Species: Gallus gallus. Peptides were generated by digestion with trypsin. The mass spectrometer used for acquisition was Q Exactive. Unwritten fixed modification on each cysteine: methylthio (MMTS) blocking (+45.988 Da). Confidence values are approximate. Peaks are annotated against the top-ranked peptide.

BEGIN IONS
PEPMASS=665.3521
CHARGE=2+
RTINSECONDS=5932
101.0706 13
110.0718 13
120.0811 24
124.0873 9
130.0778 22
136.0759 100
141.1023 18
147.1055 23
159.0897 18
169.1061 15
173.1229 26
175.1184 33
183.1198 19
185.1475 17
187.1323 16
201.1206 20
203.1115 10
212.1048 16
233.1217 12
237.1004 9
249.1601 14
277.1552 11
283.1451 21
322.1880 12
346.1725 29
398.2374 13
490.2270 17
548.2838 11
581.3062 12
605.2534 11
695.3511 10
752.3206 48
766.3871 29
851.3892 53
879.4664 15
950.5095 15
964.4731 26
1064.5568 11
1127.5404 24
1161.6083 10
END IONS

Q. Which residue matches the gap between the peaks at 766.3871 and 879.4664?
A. Peak-to-peak difference 113.0793; matches leucine or isoleucine (L/I), residue mass 113.0841.

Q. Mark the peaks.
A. 120.0811 [imm F], 141.1023 [a(2)], 159.0897 [imm W], 548.2838 [y(5)], 581.3062 [y(11)++], 695.3511 [y(6)], 766.3871 [y(7)], 879.4664 [y(8)], 950.5095 [y(9)], 1064.5568 [y(10)], 1161.6083 [y(11)]

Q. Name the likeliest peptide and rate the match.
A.
  PAPNAIAFGSAWK | 0.99

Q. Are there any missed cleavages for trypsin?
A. Missed sites: 0.

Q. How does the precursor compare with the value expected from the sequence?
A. Using the theoretical m/z of 665.3511, one obtains an error of +1.4 ppm.